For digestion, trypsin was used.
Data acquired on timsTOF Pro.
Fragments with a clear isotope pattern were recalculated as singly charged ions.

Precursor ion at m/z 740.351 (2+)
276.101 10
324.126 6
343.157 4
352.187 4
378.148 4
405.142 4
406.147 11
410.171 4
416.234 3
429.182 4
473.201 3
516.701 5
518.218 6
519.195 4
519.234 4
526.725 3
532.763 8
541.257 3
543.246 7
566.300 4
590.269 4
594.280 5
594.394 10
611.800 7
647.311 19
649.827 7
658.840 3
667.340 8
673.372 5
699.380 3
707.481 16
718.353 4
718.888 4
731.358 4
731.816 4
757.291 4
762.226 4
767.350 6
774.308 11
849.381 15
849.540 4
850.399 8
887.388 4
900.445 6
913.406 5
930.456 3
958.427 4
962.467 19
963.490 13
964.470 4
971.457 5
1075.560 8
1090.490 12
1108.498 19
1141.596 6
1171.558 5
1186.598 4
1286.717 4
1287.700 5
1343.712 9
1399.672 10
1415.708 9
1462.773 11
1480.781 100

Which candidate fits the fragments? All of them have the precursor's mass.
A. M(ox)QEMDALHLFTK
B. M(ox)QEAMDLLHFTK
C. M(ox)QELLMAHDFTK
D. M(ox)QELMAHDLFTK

Option C.

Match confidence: near certain, 99%
Interpreted peaks: 276.101 -> b2, 324.126 -> AHD internal, 405.142 -> b3, 518.218 -> b4, 543.246 -> b9++, 594.280 -> y10-NH3++, 647.311 -> y5, 718.353 -> y6, 731.358 -> parent-H2O++, 849.381 -> y7, 962.467 -> y8, 1075.560 -> y9, 1186.598 -> y10-H2O